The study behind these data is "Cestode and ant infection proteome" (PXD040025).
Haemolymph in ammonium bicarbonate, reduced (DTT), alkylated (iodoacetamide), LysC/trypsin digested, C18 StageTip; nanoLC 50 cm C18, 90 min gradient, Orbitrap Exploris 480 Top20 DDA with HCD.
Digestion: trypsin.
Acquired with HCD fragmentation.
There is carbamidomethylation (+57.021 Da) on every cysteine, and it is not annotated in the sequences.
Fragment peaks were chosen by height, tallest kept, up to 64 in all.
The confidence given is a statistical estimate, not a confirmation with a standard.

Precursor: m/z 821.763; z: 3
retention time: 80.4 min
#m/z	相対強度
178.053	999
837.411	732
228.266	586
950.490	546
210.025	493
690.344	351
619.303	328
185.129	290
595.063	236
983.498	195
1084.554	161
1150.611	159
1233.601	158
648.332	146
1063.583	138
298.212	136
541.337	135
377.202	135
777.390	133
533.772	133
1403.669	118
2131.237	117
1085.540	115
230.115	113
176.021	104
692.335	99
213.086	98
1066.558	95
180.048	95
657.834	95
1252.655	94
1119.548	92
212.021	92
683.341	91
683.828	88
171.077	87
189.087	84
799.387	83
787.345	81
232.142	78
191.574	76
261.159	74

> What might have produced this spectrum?
AIIKDPTDETQTSLLFANQTEK
Estimated confidence: 99%
Lower-ranked matches: none close

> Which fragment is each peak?
ion	m/z
int(TS-H2O)	171.077
b2	185.129
int(TS)	189.087
int(DP)	213.086
int(TQ)	230.115
int(LF)	261.159
b3	298.212
y3	377.202
b10-H2O++	533.772
b5	541.337
y5	619.303
b12-H2O++	648.332
y6	690.344
b13-NH3++	692.335
y7	837.411
y8	950.490
b9	983.498
y9	1063.583
b10-H2O	1066.558
b10	1084.554
b20-H2O++	1085.540
y10	1150.611

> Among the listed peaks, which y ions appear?
y3, y5, y6, y7, y8, y9 and y10.

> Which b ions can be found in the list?
b2, b3, b5, b9 and b10.